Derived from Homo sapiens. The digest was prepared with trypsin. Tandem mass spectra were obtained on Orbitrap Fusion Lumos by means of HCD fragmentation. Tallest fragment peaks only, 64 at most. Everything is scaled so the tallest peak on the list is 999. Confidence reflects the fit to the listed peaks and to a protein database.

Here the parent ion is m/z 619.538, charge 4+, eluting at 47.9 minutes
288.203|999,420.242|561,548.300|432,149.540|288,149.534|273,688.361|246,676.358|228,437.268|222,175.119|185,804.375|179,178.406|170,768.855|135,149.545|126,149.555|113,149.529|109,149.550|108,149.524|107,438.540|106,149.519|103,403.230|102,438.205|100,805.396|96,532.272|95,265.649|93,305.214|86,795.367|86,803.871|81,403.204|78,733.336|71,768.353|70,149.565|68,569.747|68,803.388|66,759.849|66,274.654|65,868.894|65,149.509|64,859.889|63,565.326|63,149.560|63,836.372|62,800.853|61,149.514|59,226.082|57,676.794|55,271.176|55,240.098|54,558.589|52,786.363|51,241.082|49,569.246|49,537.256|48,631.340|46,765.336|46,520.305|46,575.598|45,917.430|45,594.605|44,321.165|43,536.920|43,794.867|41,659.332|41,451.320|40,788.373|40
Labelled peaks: 175.119 [y1]; 271.176 [y2-17]; 288.203 [y2]; 305.214 [tag ion]; 403.230 [y3]; 420.242 [b1]; 520.305 [a2]; 532.272 [y4]; 548.300 [b2]; 631.340 [y5]; 659.332 [b3-17]; 676.358 [b3]; 688.361 [y6]; 786.363 [y7-17]; 788.373 [b4-17]; 803.388 [y7]; 805.396 [b4]; 917.430 [y8]
Sequence: [+304.2071]-DQQEAALVDM[+15.9949]VNDGVEDLR + a calcium ion in place of two protons (+37.947 Da) (site open)
Confidence: probable, 90%
Close rivals: none
Protein match: Glutathione S-transferase P (GSTP1, P09211) | Position in protein: 83-101 | Observed mass: 2474.123 Da